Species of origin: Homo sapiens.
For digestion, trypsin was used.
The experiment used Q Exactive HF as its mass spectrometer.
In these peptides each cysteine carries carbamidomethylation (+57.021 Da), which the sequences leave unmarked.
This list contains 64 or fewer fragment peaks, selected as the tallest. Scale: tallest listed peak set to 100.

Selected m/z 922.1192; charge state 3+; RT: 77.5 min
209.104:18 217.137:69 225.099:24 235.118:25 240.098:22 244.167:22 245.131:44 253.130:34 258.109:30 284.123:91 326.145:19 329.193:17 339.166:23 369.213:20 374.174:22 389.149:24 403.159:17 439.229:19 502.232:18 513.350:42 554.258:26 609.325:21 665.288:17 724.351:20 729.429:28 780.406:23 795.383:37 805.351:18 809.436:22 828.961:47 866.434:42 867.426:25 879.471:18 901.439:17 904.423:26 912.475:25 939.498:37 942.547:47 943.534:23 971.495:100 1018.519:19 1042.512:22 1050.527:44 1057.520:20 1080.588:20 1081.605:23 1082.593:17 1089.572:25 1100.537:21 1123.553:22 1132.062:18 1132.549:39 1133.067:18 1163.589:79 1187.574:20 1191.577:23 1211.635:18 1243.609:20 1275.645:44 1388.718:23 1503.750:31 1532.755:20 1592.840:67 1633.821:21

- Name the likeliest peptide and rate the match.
  LMEQYGTPNNIDIWM(ox)GGVSEPLKR (99%)

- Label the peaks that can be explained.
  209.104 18 ?
217.137 69 a2
225.099 24 ?
235.118 25 ?
240.098 22 ?
244.167 22 ?
245.131 44 b2
253.130 34 ?
258.109 30 ?
284.123 91 ?
326.145 19 int. PNN
329.193 17 ?
339.166 23 ?
369.213 20 ?
374.174 22 b3
389.149 24 int. MEQ
403.159 17 ?
439.229 19 int. PNNI
502.232 18 b4
513.350 42 y4
554.258 26 int. PNNID
609.325 21 ?
665.288 17 b5
724.351 20 ?
729.429 28 y6
780.406 23 ?
795.383 37 ?
805.351 18 b7-H2O
809.436 22 ?
828.961 47 ?
866.434 42 ?
867.426 25 ?
879.471 18 ?
901.439 17 ?
904.423 26 ?
912.475 25 ?
939.498 37 y17-CH4SO++
942.547 47 ?
943.534 23 ?
971.495 100 y17++
1018.519 19 ?
1042.512 22 ?
1050.527 44 y19++
1057.520 20 ?
1080.588 20 ?
1081.605 23 ?
1082.593 17 ?
1089.572 25 y10
1100.537 21 ?
1123.553 22 y20-NH3++
1132.062 18 y20++
1132.549 39 ?
1133.067 18 ?
1163.589 79 ?
1187.574 20 y21-NH3++
1191.577 23 ?
1211.635 18 ?
1243.609 20 ?
1275.645 44 y11
1388.718 23 y12
1503.750 31 y13
1532.755 20 ?
1592.840 67 ?
1633.821 21 ?

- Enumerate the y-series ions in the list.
  y4, y6, y10, y11, y12, y13, y17, y19 and y20.

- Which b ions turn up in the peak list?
  b2, b3, b4 and b5.

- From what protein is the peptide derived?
  Myeloperoxidase (MPO, P05164), residues 630 to 653.

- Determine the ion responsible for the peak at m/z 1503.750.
  The ion observed at m/z 1503.750 is y13. It represents the last 13 residues (DIWMGGVSEPLKR), charge 1+.